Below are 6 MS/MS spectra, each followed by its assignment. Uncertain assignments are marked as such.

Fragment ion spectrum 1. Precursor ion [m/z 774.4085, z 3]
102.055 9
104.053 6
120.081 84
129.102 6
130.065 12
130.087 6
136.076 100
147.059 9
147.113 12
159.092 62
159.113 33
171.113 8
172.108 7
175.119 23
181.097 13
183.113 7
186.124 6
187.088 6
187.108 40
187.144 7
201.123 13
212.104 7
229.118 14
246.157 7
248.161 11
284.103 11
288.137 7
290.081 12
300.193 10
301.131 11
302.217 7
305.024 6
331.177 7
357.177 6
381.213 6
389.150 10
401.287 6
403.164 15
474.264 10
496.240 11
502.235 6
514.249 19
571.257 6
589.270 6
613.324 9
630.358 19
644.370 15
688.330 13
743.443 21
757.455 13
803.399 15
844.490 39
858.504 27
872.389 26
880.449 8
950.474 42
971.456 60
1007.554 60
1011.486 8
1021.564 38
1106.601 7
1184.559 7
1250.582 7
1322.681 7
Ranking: {"SVIC[+71.0371]DVPTLSD[+14.0157]VYTINEVLR": 0.20, "SVIC[+71.0371]DVPTLSDVYTINE[+14.0157]VLR": 0.10, "SVIC[+71.0371]DVPTLSDVYTINEVLR[+14.0157]": 0.05}
Localization is not certain.
Assigned peaks, taking the likeliest candidate:
- 136.076: imm(Y)
- 1007.554: y8
- 187.108: b2
- 844.490: y7
- 159.113: a2
- 175.119: y1
- 743.443: y6
- 630.358: y5
- 403.164: int. IC[+71.0371]D
- 688.330: b6
- 389.150: int. C[+71.0371]DV
- 300.193: b3
- 613.324: y5-NH3
- 102.055: imm(E)
- 1322.681: y11
- 589.270: b5
- 357.177: int. INE
- 502.235: int. VIC[+71.0371]D
- 571.257: b5-H2O

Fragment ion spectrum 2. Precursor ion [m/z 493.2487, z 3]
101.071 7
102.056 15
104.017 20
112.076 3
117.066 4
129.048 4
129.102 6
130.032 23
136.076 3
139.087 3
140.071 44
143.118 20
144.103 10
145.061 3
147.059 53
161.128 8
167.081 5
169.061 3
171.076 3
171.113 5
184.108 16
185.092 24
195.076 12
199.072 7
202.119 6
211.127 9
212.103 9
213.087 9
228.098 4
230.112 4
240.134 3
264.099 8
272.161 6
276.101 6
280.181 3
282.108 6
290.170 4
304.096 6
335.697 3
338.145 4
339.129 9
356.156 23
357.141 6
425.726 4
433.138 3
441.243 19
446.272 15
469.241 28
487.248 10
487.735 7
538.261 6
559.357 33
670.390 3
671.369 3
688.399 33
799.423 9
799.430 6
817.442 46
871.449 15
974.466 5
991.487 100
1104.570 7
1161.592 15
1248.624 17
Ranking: {"QTSGIC[+71.0371]EELREK[+14.0157]": 0.25, "QTSGIC[+71.0371]EELRE[+14.0157]K": 0.15}
Localization is not certain.
Assigned peaks, taking the likeliest candidate:
- 991.487: y7
- 817.442: y6
- 559.357: y4
- 688.399: y5
- 469.241: b5-H2O
- 356.156: b4-H2O
- 143.118: y1-H2O
- 1248.624: y10
- 1161.592: y9
- 446.272: y3
- 102.056: imm(E)
- 487.248: b5
- 144.103: y1-NH3
- 212.103: b2-H2O
- 213.087: b2-NH3
- 161.128: y1
- 1104.570: y8
- 101.071: a1
- 487.735: y7-NH3++
- 276.101: int. C[+71.0371]E-CO
- 304.096: int. C[+71.0371]E
- 799.430: y6-H2O
- 272.161: y2-H2O
- 202.119: a2
- 357.141: b4-NH3
- 171.113: int. GI
- 974.466: y7-NH3
- 230.112: b2
- 117.066: int. SG-CO
- 290.170: y2
- 280.181: y4++
- 670.390: y5-H2O
- 145.061: int. SG
- 433.138: int. C[+71.0371]EE
- 671.369: y5-NH3
- 335.697: y5-H2O++

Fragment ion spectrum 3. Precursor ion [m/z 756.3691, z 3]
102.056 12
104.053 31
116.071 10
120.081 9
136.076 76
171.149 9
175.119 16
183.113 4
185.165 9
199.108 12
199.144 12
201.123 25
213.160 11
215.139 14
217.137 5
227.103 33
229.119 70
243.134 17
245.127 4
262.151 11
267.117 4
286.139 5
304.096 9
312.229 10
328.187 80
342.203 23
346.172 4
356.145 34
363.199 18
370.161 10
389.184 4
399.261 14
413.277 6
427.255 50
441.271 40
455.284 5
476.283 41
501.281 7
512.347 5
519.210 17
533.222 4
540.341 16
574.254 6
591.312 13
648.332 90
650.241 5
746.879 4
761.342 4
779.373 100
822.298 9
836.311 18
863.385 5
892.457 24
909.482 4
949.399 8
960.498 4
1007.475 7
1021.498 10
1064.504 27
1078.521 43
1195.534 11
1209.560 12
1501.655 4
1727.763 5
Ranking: {"VEVVIPEEYMGD[Methyl]IMGDITSR": 0.70, "VEVVIPEE[Methyl]YMGDIMGDITSR": 0.10}
Localization is not certain.
Protein match: Elongation factor G (fusA, P80868)
Assigned peaks, taking the likeliest candidate:
- 779.373: y7
- 648.332: y6
- 328.187: b3
- 136.076: imm(Y)
- 229.119: b2
- 427.255: b4
- 1078.521: y10
- 476.283: y4
- 441.271: int. EVVI
- 356.145: int. PEE
- 227.103: int. PE
- 104.053: imm(M)
- 201.123: a2
- 892.457: y8
- 363.199: y3
- 243.134: int. D[Methyl]I
- 519.210: int. PEEY
- 540.341: b5
- 175.119: y1
- 215.139: int. IT
- 399.261: a4
- 591.312: y5
- 1209.560: y11
- 102.056: imm(E)
- 199.108: int. PE-CO
- 199.144: int. VV
- 213.160: int. VI
- 262.151: y2
- 1021.498: y9
- 312.229: int. VVI
- 185.165: int. VI-CO
- 304.096: int. MGD
- 171.149: int. VV-CO
- 1727.763: y15
- 512.347: a5
- 286.139: int. GDI
- 346.172: y3-NH3
- 245.127: y2-NH3
- 1501.655: y13

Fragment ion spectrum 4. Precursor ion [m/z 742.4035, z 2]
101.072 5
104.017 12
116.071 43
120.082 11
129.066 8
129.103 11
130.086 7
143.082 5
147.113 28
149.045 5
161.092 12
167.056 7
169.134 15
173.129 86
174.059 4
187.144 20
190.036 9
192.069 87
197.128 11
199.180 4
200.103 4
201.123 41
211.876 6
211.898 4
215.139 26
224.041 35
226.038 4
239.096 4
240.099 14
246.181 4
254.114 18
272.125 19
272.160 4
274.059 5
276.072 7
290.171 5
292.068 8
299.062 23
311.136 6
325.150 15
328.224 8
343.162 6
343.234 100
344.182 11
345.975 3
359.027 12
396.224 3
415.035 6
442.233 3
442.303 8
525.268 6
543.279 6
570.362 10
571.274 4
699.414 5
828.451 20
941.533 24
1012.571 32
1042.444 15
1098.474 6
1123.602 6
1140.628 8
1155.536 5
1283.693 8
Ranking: {"TVE[Methyl]QAIEEGAVPVK": 0.90}
Explained intensity: 54% | Bond coverage: 10 of 13 | Protein match: Benzaldehyde dehydrogenase YfmT (yfmT, O06478)
Assigned peaks:
- 343.234: y3
- 173.129: a2
- 201.123: b2
- 1012.571: y10
- 147.113: y1
- 941.533: y9
- 828.451: y8
- 272.125: int. E[Methyl]Q
- 254.114: int. E[Methyl]Q-H2O
- 169.134: int. VP-CO
- 325.150: int. E[Methyl]QA-H2O
- 344.182: b3
- 197.128: int. VP
- 129.103: y1-H2O
- 570.362: y6
- 442.303: y4
- 1140.628: y11
- 1283.693: y12
- 129.066: int. GA
- 130.086: y1-NH3
- 543.279: b5
- 343.162: int. E[Methyl]QA
- 525.268: b5-H2O
- 1123.602: y11-NH3
- 101.072: imm(Q)
- 246.181: y2
- 200.103: int. QA
- 442.233: int. VE[Methyl]QA

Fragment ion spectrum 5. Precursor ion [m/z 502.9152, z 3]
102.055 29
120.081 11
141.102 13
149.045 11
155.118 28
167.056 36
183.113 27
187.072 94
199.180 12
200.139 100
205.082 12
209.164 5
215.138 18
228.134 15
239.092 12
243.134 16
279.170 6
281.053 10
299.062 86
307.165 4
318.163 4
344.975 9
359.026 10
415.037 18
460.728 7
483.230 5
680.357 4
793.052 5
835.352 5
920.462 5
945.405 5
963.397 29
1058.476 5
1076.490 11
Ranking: {"NLLEDPEQLLLEG with an aluminium ion in place of three protons (+23.958 Da); the site is not settled": 0.90}
Protein match: Dihydrolipoyllysine-residue succinyltransferase component of 2-oxoglutarate dehydrogenase complex (odhB, P16263)
Assigned peaks:
- 200.139: a2
- 187.072: y2-H2O
- 102.055: imm(E)
- 963.397: b8
- 215.138: int. LE-CO
- 243.134: int. LE
- 228.134: b2
- 205.082: y2
- 1076.490: b9
- 945.405: b8-H2O
- 1058.476: b9-H2O
- 835.352: b7
- 318.163: y3

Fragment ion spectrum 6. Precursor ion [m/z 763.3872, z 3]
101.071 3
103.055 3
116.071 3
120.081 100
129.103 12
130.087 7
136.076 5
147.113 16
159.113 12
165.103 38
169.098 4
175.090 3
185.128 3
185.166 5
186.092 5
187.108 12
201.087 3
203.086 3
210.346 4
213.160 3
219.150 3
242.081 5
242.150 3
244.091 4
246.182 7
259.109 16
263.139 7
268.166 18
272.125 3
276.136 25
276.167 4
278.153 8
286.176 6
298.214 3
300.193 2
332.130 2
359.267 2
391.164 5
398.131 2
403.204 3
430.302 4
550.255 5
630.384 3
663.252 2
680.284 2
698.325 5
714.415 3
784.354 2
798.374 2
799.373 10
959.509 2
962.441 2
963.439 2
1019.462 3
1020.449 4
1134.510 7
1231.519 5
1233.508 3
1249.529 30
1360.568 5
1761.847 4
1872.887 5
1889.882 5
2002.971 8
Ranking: no confident match

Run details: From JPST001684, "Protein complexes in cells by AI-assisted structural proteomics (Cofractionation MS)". The material is from Bacillus subtilis subsp. subtilis str. 168. The proteins had been digested by trypsin. Mass spectrometer used: Q Exactive.